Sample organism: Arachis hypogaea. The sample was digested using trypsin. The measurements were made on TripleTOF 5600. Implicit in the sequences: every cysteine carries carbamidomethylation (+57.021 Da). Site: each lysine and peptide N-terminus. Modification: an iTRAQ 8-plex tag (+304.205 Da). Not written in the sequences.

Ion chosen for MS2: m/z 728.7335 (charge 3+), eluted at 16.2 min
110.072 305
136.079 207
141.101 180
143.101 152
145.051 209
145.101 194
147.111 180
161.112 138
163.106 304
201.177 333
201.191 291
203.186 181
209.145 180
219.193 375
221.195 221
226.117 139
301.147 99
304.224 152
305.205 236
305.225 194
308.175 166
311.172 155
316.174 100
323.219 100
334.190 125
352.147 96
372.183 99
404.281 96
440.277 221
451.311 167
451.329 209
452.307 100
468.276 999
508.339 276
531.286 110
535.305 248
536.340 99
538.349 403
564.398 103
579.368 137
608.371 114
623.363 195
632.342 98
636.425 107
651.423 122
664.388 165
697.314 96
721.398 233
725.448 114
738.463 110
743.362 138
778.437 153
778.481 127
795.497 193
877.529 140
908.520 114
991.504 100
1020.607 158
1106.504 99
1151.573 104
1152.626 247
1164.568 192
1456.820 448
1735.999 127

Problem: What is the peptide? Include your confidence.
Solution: YPVNVGDDPQGSISK
Chance of being right: 0.99

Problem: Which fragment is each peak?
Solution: 451.311 y1, 538.349 y2, 651.423 y3, 738.463 y4, 795.497 y5, 1020.607 y7, 468.276 b1, 664.388 b3, 778.437 b4, 1164.568 b8, 440.277 a1, 311.172 int(PVN)

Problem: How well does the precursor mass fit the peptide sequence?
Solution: Calculated m/z: 728.7301; error: +4.7 ppm.